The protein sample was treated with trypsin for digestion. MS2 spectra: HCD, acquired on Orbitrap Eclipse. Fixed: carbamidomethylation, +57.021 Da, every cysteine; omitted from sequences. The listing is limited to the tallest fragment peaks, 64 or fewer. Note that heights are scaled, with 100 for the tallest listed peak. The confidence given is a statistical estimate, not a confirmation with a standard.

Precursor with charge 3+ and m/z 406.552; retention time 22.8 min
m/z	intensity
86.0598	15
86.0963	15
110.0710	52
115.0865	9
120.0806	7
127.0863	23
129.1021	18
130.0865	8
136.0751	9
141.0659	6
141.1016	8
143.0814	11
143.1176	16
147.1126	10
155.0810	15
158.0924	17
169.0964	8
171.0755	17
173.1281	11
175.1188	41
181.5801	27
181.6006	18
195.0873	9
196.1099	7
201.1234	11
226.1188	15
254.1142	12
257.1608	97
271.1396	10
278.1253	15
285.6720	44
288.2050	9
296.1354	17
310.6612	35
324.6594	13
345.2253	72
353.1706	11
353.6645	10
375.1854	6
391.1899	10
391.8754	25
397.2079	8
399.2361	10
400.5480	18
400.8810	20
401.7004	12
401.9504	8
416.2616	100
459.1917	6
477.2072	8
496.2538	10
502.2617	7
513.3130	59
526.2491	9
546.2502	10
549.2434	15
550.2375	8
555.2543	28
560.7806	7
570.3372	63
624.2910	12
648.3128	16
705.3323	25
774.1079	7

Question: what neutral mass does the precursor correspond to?
It is 1216.634 Da, since (m/z − 1.00728) × 3 gives that value.

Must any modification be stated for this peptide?
No.

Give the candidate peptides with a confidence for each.
- LYWQGGPALGR | 95%

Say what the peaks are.
Imm-L/I 86.0963, GP-28 internal 127.0863, Imm-Y 136.0751, PA-28 internal 141.1016, GP internal 155.0810, y1-17 158.0924, PA internal 169.0964, y1 175.1188, GPA internal 226.1188, y5(2+) 257.1608, y6(2+) 285.6720, y3 345.2253, y4-17 399.2361, precursor-18(3+) 400.5480, precursor-17(3+) 400.8810, y4 416.2616, y5 513.3130, y6 570.3372, b5 648.3128, b6 705.3323

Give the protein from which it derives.
CD70 antigen (CD70, P32970), residues 73 to 83.

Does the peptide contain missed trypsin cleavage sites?
Missed sites: 0.

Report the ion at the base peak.
Ion y4 is the peak at m/z 416.2616: the last 4 residues (ALGR), charge 1+.

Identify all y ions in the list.
y1, y3, y4, y5 and y6.